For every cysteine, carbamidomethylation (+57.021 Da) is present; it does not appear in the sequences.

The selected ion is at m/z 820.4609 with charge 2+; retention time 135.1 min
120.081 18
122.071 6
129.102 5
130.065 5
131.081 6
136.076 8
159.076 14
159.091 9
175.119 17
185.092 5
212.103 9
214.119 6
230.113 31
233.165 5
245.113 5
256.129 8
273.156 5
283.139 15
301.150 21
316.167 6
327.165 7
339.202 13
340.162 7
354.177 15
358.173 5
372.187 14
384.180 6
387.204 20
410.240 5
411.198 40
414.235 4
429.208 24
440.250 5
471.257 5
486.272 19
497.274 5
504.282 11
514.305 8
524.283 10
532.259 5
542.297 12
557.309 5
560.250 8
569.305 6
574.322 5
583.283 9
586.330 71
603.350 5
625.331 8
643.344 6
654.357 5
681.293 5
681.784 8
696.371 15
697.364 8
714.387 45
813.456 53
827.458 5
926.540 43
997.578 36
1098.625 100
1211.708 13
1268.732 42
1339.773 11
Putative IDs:
1. SAAAAGITAIVQPGGSIR, probability 0.99
Elemental formula: C70H122N22O23; Theoretical neutral mass: 1638.9053 Da; Cleavages seen: 10 of 17; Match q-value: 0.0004; Measured neutral mass: 1638.907 Da
Identified fragments: 175.119 y1, 586.330 y6, 813.456 y8, 997.578 y10, 1098.625 y11, 1211.708 y12, 1268.732 y13, 1339.773 y14, 159.076 b2, 230.113 b3, 301.150 b4, 372.187 b5, 429.208 b6, 542.297 b7, 643.344 b8, 827.458 b10, 569.305 y6-NH3, 697.364 y7-NH3, 212.103 b3-H2O, 283.139 b4-H2O, 354.177 b5-H2O, 411.198 b6-H2O, 524.283 b7-H2O, 625.331 b8-H2O, 696.371 b9-H2O, 131.081 a2, 273.156 a4, 214.119 int. AAA, 340.162 int. QPGG

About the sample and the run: The sample originates from Phormidium sp. OSCR. Conditions of this sample: material: cell pellet; treatment: 13C-bicarbonate (2% 13C); setting: stirred photobioreactor, 16:8 h light:dark. Protease for the digest: trypsin. Tandem mass spectra were obtained on Q Exactive by means of HCD fragmentation.